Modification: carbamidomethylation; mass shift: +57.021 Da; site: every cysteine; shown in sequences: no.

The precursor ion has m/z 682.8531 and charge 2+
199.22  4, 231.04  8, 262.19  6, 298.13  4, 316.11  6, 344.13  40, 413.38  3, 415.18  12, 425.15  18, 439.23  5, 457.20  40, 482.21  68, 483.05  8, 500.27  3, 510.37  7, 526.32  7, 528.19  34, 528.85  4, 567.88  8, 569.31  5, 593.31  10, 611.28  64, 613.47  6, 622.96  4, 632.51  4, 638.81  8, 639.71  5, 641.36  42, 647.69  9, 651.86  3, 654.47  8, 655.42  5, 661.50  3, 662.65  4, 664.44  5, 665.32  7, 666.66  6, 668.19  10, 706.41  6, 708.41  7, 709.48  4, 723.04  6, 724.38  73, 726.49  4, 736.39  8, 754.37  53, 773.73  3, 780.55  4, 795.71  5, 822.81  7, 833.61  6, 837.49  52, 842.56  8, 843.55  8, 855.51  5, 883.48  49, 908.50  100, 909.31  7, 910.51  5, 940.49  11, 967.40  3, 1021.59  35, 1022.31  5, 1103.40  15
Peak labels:
mz,ion
262.19,y2
425.15,y3
482.21,y4
611.28,y5
724.38,y6
837.49,y7
908.50,y8
1021.59,y9
567.88,y10(2+)
231.04,b2
344.13,b3
457.20,b4
528.19,b5
641.36,b6
754.37,b7
883.48,b8
940.49,b9
1103.40,b10
593.31,y5-H2O
706.41,y6-H2O
439.23,b4-H2O
510.37,b5-H2O
736.39,b7-H2O
316.11,a3
500.27,a5
855.51,a8
483.05,y4 M+1
909.31,y8 M+1
Candidate sequences:
1) DDIIALIEGYDK - 99%
Formula: C61H97N13O22
Monoisotopic mass: 1363.6871 Da
Precursor error: +3.3 ppm
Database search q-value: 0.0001
Protein: Kinetoplast polyadenylation/uridylation factor 1 (10C8.390, Q587F7)
Taxon: Trypanosoma brucei
Measured neutral mass: 1363.692 Da
Residues the ladder does not order: D11-K12

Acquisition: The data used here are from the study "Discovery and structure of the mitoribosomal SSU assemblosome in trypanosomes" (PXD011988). The sample was taken from Trypanosoma brucei brucei TREU927. Proteins were subjected to digestion with trypsin. Instrument for these spectra: LTQ Orbitrap Elite. Expect fragment mass errors of up to 0.5 m/z.